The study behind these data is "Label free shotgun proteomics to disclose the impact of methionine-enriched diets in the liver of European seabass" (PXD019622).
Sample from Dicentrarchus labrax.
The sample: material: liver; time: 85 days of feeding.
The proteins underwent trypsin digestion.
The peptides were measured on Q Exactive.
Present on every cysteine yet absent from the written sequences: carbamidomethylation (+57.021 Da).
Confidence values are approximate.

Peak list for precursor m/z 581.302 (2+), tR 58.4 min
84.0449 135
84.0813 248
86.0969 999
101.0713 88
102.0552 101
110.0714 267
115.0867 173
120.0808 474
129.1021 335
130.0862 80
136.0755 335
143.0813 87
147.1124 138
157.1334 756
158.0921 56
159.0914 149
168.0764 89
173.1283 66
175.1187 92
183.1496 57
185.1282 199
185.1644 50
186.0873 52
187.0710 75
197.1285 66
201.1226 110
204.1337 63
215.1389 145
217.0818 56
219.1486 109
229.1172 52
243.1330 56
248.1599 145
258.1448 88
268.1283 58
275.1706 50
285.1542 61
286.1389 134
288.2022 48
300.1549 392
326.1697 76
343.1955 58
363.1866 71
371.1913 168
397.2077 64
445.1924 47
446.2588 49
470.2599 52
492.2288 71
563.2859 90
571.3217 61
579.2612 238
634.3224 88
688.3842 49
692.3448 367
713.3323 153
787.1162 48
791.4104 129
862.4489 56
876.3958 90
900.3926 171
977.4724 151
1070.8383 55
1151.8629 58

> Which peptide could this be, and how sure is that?
1. ALDAVLSEDTK - near certain

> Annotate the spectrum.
{"imm E-H2O": 84.0449, "imm K-NH3": 84.0813, "imm L/I": 86.0969, "imm E": 102.0552, "y1-H2O": 129.1021, "y1-NH3": 130.0862, "y1": 147.1124, "a2": 157.1334, "int. LS-CO": 173.1283, "b2": 185.1282, "int. DA": 187.0710, "int. LS": 201.1226, "int. SE": 217.0818, "int. LD": 229.1172, "y2": 248.1599, "int. DAV": 286.1389, "b3": 300.1549, "a4": 343.1955, "y3": 363.1866, "b4": 371.1913, "int. LSED": 445.1924, "b5": 470.2599, "y4": 492.2288, "y5": 579.2612, "y6": 692.3448, "y7": 791.4104, "y8": 862.4489, "y9": 977.4724}

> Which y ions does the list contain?
y1, y2, y3, y4, y5, y6, y7, y8 and y9.

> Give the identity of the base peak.
m/z 86.0969 corresponds to imm L/I, i.e. the immonium ion of leucine or isoleucine.

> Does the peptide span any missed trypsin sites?
Missed sites: 0.

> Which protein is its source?
HBS1-like protein (A0A8C4E673), residues 118 to 128; the same sequence is also encoded elsewhere (other genes: 4).